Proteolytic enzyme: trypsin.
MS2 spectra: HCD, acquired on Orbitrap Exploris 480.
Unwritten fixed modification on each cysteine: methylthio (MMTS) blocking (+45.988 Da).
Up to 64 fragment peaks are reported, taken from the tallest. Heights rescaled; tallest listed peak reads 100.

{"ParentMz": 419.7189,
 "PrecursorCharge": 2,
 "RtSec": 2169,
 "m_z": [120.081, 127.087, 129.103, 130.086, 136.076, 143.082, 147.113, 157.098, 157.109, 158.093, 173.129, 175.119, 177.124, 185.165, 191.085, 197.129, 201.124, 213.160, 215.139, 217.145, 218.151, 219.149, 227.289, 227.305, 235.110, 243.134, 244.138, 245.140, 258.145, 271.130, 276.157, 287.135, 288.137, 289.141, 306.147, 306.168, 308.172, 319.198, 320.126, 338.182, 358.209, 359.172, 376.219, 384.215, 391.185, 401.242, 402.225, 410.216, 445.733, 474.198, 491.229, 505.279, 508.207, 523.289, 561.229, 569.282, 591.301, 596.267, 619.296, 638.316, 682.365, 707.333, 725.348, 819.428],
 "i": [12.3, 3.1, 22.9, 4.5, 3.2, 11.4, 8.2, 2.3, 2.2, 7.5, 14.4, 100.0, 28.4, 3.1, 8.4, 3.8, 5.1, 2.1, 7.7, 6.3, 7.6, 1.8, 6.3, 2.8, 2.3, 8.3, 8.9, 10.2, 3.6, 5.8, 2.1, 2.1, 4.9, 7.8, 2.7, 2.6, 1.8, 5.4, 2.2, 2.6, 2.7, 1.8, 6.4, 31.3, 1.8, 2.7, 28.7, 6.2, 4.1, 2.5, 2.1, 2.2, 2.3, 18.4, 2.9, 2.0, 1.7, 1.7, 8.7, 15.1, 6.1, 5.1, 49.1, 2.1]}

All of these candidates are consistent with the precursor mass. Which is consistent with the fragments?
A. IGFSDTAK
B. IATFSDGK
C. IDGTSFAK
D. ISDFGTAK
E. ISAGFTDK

D - ISDFGTAK. Matched b and y ion counts: 4 for A, 2 for B, 3 for C, 8 for D and 4 for E.

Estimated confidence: 0.99
Ion assignments:
120.081: immonium F
129.103: y1-H2O+
130.086: y1-NH3+
147.113: y1+
173.129: a2+
201.124: b2+
218.151: y2+
288.137: int(FGT-H2O)
306.147: int(FGT)
319.198: y3+
320.126: int(DFG)
358.209: y4-H2O+
376.219: y4+
505.279: y5-H2O+
523.289: y5+
638.316: y6+
707.333: y7-H2O+
725.348: y7+